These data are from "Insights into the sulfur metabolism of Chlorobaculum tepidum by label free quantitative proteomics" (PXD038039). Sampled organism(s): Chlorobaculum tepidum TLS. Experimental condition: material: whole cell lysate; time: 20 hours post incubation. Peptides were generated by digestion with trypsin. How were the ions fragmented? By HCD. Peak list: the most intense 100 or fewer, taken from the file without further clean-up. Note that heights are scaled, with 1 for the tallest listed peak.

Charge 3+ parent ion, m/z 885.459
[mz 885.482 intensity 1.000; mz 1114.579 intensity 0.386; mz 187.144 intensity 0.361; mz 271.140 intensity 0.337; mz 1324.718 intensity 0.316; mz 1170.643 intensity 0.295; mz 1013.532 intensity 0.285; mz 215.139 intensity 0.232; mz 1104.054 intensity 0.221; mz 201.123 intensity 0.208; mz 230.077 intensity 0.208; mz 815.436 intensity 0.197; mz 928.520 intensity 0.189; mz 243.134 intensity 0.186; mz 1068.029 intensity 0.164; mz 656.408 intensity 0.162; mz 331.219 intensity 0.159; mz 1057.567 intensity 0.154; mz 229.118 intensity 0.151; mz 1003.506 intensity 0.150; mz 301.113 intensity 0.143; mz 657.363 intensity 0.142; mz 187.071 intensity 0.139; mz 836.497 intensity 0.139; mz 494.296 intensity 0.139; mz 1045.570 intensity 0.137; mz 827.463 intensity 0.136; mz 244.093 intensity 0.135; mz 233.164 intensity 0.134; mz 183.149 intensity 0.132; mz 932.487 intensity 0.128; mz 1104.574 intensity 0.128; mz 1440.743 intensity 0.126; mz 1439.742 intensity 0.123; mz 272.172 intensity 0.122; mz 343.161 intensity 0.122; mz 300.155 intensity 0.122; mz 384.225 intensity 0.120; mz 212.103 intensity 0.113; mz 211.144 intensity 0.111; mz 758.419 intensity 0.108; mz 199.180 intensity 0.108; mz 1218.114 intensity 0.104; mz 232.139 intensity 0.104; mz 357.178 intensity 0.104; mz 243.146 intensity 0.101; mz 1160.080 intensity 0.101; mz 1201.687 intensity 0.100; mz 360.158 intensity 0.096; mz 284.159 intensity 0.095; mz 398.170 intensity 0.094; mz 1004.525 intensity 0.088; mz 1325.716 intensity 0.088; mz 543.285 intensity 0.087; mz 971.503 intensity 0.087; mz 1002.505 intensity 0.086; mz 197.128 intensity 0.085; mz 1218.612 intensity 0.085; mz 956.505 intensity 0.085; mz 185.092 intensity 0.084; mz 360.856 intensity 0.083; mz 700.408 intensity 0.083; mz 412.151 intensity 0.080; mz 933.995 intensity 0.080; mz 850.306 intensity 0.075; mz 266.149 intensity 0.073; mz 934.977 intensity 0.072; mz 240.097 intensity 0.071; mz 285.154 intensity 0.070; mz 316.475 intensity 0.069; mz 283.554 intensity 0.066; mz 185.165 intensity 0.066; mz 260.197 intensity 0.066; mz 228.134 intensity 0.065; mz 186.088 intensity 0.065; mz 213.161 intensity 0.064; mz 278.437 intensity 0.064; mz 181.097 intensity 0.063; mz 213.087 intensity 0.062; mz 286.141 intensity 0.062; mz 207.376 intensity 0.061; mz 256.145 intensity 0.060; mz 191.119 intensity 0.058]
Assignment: GNVLLAGDAGSFIDPLTGEGIYYALK (0.90)
Monoisotopic mass: 2653.3639 Da
Source protein: Geranylgeranyl hydrogenase BchP, putative (CT1232, Q8KD24)
Protein positions: 282-307
Neutral mass: 2653.355 Da
Stretches of unproven order: G1-V3, L5-I13, P15-L16, G20-I21, Y23-A24, L25-K26
Explained peaks: 243.146 = a_3, 244.093 = int(AGD), 260.197 = y_2, 271.140 = b_3, 300.155 = int(EGI), 301.113 = int(GDAG), 357.178 = int(LAGD), 384.225 = b_4, 398.170 = int(YYA), 494.296 = y_4, 657.363 = y_5, 827.463 = y_7, 956.505 = y_8, 1013.532 = y_9, 1114.579 = y_10, 1324.718 = y_12, 1325.716 = y_12 M+1, 1439.742 = y_13, 1440.743 = y_13 M+1